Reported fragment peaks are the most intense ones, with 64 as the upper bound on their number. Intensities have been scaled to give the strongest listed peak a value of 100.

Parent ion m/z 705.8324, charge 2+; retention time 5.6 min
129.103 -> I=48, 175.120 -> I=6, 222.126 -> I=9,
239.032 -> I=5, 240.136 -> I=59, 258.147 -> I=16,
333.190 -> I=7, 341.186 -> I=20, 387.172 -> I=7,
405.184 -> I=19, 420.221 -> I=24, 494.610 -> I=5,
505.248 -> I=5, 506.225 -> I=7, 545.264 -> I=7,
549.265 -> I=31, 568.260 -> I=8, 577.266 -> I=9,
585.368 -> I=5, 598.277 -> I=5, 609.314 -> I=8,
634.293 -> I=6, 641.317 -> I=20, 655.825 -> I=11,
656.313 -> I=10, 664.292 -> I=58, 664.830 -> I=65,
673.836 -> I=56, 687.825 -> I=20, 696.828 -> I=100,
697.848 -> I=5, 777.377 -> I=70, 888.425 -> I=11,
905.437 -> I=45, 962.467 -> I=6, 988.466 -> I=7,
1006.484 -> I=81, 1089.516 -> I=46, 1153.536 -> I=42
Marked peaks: 696.828: prec-H2O++ | 1006.484: y9 | 777.377: y7 | 240.136: b2-H2O | 664.292: y6 | 673.836: prec-CH4SO++ | 905.437: y8 | 1153.536: y10 | 549.265: y5 | 420.221: y4 | 341.186: b3-CH4SO | 641.317: y11++ | 405.184: b3 | 258.147: b2 | 888.425: y8-NH3 | 577.266: y10++ | 568.260: y10-H2O++ | 609.314: y11-CH4SO++ | 988.466: y9-H2O | 545.264: y10-CH4SO++ | 387.172: b3-H2O | 506.225: b4 | 333.190: y3 | 634.293: b5 | 175.120: y1 | 505.248: internal KM[Oxidation]TQ
Best match: EKM[Oxidation]TQLDESSAR (99%)
Mods: oxidation on M3; Precursor error: +3.3 ppm; Backbone bonds with an ion: 10 of 11; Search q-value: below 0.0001; Organism: Acididesulfobacillus acetoxydans; Order not shown by the fragments: S10-A11

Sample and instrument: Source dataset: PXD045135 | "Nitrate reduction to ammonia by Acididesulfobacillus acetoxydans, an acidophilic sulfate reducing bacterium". The sample under study is from Acididesulfobacillus acetoxydans. Sample details: strain: DSM 29876; material: cells; medium: anoxic basal medium with glycerol and yeast extract; time: mid-exponential phase; treatment: sulfate as electron acceptor (20 mM sulfate). Digestion was done with trypsin. The fragmentation method was HCD, and the measurements were made on Orbitrap Exploris 480.